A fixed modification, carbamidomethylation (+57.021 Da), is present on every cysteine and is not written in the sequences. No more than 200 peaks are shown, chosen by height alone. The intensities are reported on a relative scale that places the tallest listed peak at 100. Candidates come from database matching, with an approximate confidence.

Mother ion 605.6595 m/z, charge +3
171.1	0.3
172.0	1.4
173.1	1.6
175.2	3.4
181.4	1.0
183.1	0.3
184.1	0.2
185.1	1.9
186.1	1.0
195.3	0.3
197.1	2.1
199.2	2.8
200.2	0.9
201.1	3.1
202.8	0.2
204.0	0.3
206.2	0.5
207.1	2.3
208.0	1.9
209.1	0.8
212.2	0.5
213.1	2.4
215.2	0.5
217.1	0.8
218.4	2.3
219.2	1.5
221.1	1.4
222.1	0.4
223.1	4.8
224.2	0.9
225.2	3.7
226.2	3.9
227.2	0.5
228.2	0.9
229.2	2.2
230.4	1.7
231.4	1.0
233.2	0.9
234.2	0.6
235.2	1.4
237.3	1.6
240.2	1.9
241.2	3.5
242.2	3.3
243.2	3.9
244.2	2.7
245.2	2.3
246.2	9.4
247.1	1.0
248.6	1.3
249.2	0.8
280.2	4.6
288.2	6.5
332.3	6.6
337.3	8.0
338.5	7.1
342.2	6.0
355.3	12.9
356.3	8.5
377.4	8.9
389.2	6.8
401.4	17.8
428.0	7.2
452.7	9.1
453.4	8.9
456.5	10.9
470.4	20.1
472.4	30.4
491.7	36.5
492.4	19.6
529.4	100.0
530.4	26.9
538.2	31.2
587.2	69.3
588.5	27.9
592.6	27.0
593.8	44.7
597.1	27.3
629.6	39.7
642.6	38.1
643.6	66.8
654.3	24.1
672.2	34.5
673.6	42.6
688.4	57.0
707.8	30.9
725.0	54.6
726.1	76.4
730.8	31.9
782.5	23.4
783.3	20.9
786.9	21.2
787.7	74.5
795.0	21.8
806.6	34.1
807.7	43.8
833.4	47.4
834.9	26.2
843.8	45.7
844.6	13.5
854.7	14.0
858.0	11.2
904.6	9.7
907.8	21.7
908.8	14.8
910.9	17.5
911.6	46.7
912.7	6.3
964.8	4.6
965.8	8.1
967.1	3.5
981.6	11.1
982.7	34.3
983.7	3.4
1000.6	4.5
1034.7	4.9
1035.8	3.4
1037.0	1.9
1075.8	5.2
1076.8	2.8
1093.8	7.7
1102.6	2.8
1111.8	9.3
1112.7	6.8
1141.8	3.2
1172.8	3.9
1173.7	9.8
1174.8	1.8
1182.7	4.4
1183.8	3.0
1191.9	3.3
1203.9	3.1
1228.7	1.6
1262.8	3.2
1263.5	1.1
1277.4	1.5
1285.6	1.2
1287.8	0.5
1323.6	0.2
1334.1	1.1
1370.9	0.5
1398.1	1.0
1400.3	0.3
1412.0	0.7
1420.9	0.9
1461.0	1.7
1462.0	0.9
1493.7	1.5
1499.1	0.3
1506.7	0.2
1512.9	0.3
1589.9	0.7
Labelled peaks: {"529.4": "y5", "787.7": "y15²⁺", "587.2": "b11²⁺", "643.6": "b12²⁺", "833.4": "b7", "911.6": "y9", "843.8": "y16²⁺", "673.6": "y13²⁺", "642.6": "y6", "491.7": "y10²⁺", "672.2": "b13²⁺", "982.7": "y10", "730.8": "y14²⁺", "707.8": "b14²⁺", "472.4": "y4", "530.4": "y5 M+1", "470.4": "b4", "401.4": "y3", "854.7": "y8", "355.3": "b3", "456.5": "y9²⁺", "1173.7": "b11", "904.6": "b8", "1111.8": "y11", "452.7": "b8²⁺", "337.3": "b3-H2O", "428.0": "y8²⁺", "1112.7": "y11 M+1", "288.2": "y2", "912.7": "y9 M+1", "1182.7": "y12", "225.2": "b2-NH3", "175.2": "y1", "983.7": "y10 M+1", "1183.8": "y12 M+1", "1174.8": "b11 M+1"}
Top hit: KLLDYAEAGDN(-nh3)IGALLR
P(correct): 0.70

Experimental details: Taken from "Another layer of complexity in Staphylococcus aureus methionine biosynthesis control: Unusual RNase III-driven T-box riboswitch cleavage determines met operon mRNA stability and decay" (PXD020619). The biological source of the sample is Staphylococcus aureus subsp. aureus str. Newman. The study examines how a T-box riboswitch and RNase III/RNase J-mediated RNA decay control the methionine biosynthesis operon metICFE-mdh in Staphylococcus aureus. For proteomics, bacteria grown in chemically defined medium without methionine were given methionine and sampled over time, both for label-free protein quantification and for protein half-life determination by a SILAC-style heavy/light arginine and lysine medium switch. Conditions of this sample: strain: Newman; material: cells; medium: chemically defined medium without methionine; treatment: methionine addition after methionine deprivation; dose: 10 mM methionine. Enzymatic digestion was performed using trypsin. Fragments were measured at unit resolution, so match them within 0.5 m/z.